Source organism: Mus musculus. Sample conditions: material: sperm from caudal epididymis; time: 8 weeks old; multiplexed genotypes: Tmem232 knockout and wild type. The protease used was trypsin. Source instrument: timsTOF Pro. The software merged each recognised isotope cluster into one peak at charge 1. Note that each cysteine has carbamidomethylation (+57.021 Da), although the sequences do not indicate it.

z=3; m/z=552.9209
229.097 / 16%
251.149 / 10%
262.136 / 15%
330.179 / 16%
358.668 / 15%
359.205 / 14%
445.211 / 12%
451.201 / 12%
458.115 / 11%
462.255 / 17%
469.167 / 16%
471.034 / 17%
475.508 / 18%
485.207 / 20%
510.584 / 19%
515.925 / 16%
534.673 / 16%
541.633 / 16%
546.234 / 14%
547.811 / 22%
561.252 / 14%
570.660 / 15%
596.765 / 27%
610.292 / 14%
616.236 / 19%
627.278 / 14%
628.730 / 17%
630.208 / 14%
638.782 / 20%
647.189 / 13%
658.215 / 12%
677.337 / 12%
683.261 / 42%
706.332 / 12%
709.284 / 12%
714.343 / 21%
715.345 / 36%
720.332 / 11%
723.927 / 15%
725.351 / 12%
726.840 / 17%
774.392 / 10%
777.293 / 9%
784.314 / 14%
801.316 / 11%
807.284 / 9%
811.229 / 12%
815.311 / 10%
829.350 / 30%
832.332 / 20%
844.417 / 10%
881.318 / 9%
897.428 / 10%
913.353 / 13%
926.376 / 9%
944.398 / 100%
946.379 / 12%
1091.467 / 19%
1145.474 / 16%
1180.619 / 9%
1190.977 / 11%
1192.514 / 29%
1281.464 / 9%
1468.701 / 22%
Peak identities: 262.136 -> y2 +DK, 462.255 -> y4 +TV, 714.343 -> y6 +HD, 944.398 -> y8 +DD, 1091.467 -> y9 +F, 546.234 -> y9^2, 1192.514 -> y10 +T, 596.765 -> y10^2, 926.376 -> y8-18, 469.167 -> int. DHDT
Top hit: FAFVTFDDHDTVDK (very likely)
Mods: none | Calculated monoisotopic mass: 1655.7468 Da | Precursor mass error: -3.5 ppm | Matched intensity: 24% | Neutral mass: 1655.741 Da | Cleavage: one end was not made by the enzyme | Stretches of unproven order: F1-V4, H9-D10, T11-V12, D13-K14